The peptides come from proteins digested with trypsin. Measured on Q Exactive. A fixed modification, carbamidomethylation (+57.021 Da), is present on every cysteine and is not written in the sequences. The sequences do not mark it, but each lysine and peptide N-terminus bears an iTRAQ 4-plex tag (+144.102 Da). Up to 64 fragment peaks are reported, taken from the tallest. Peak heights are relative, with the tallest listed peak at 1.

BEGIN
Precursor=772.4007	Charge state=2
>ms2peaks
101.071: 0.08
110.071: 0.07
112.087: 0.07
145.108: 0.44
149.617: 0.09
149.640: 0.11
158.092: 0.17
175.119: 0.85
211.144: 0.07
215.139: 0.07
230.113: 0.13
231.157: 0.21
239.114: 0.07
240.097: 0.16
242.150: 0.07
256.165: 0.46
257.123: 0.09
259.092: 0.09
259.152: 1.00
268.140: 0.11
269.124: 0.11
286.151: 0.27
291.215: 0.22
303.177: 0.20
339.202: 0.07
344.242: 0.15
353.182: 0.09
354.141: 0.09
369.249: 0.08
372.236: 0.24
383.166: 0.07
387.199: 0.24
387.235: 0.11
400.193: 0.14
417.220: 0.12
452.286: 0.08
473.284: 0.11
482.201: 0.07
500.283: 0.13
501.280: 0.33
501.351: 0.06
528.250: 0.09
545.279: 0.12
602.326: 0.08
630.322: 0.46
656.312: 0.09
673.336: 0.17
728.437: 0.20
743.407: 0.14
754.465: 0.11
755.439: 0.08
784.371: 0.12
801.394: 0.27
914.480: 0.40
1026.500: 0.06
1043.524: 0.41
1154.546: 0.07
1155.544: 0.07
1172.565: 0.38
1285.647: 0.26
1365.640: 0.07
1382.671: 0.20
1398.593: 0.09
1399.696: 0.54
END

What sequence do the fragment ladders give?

With a charge of 2+, the precursor at m/z 772.4007 amounts to 1542.787 Da as a neutral molecule.

y ladder as read from the C-terminus, with water plus a proton (19.018) as the base:
y1 175.119: +156.101 = R
y2 303.177: +128.058 = Q
y3 417.220: +114.043 = N
y4 545.279: +128.059 = Q
y5 673.336: +128.057 = Q
y6 801.394: +128.058 = Q
y7 914.480: +113.086 = L/I
y8 1043.524: +129.044 = E
y9 1172.565: +129.041 = E
y10 1285.647: +113.082 = L/I
What remains between the final y ion and the whole peptide (MH+)? 258.15 = N with the terminal +144.10

We read the b series from the N-terminus, starting from a proton (1.007):
b1 259.152: +258.145 = N with the terminal +144.10
b2 372.236: +113.084 = L/I
b3 501.280: +129.044 = E
b4 630.322: +129.042 = E
b5 743.407: +113.085 = L/I

NIEELQQQNQR matches; calculated mass 1542.787 Da. The mass differences alone cannot distinguish L from I.

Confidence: 0.99
Peak annotations: 101.07 (imm Q) | 112.09 (imm R-NH3) | 145.11 (tag ion) | 158.09 (y_1-NH3) | 175.12 (y_1) | 231.16 (a_1) | 242.15 (int(LQ)) | 257.12 (int(QQ)) | 259.09 (int(EE)) | 259.15 (b_1) | 286.15 (y_2-NH3) | 303.18 (y_2) | 344.24 (a_2) | 372.24 (b_2) | 400.19 (y_3-NH3) | 417.22 (y_3) | 473.28 (a_3) | 501.28 (b_3) | 528.25 (y_4-NH3) | 545.28 (y_4) | 602.33 (a_4) | 630.32 (b_4) | 656.31 (y_5-NH3) | 673.34 (y_5) | 743.41 (b_5) | 784.37 (y_6-NH3) | 801.39 (y_6) | 914.48 (y_7) | 1026.50 (y_8-NH3) | 1043.52 (y_8) | 1154.55 (y_9-H2O) | 1155.54 (y_9-NH3) | 1172.57 (y_9) | 1285.65 (y_10)